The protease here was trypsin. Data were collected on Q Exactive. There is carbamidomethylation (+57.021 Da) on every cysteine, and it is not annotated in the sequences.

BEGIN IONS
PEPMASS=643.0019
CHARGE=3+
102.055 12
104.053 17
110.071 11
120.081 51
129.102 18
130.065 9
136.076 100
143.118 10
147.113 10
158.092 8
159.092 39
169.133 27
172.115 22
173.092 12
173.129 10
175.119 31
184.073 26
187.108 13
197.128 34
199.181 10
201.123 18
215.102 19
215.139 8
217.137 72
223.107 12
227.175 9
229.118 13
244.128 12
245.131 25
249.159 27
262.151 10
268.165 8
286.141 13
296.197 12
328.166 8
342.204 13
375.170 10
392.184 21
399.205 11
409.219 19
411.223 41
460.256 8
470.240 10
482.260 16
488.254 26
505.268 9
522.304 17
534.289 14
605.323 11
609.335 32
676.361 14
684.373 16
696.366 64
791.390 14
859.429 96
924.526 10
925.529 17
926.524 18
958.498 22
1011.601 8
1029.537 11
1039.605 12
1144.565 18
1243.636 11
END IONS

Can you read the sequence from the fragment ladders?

Converting the precursor at m/z 643.0019 (3+) to neutral mass gives 1925.984 Da.

y ladder, read from the C-terminal end, beginning with water plus a proton (19.018):
y1 175.119: +156.101 = R
y2 262.151: +87.032 = S
y3 409.219: +147.068 = F
y4 522.304: +113.085 = L/I
y5 609.335: +87.031 = S
y6 696.366: +87.031 = S
y7 859.429: +163.063 = Y
y8 958.498: +99.069 = V
y9 1029.537: +71.039 = A
y10 1144.565: +115.028 = D
y11 1243.636: +99.071 = V
Spacing between the final y ion and MH+: 683.36 = an open gap

b series (read from the N-terminus; start 1.007, a proton):
b2 245.131: +244.124 = a mass that would fit F + P, or L/I + M
b(n) 488.254: +243.123 = a mass that would fit D + K, or R + S
b(n) 684.373: +196.119 = a mass that would fit P + V

These singly charged ions give only part of the sequence: [244.124][243.123][196.119]VDAVYSSLFSR. L stands for leucine or isoleucine, which have the same mass.

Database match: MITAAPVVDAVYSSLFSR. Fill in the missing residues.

MI weighs 244.125, for the gap of 244.124.
TAA weighs 243.122, for the gap of 243.123.
PV weighs 196.121, for the gap of 196.119.
Total: 1925.992 Da calculated, 1925.984 Da from the precursor.

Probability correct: 99%
Peak labels: y1+ +R (175.119), y2+ +S (262.151), y3+ +F (409.219), y4+ +L (522.304), y5+ +S (609.335), y6+ +S (696.366), y7+ +Y (859.429), y8+ +V (958.498), y9+ +A (1029.537), y10+ +D (1144.565), y11+ +V (1243.636), b2+ +MI (245.131), b5+ +TAA (488.254), b7+ +PV (684.373), y1-NH3+ (158.092), b3-H2O+ (328.166), b4-H2O+ (399.205), b5-H2O+ (470.240), a2+ (217.137), a5+ (460.256), int. PV-CO (169.133), int. TA (173.092), int. SL-CO (173.129), int. VD-CO (187.108), int. PV (197.128), int. SL (201.123), int. VD (215.102), int. IT (215.139), int. TAA (244.128), int. APV (268.165), int. VDA (286.141), int. PVV (296.197), int. PVVD (411.223), int. PVVDA (482.260), imm M (104.053), imm F (120.081), imm Y (136.076)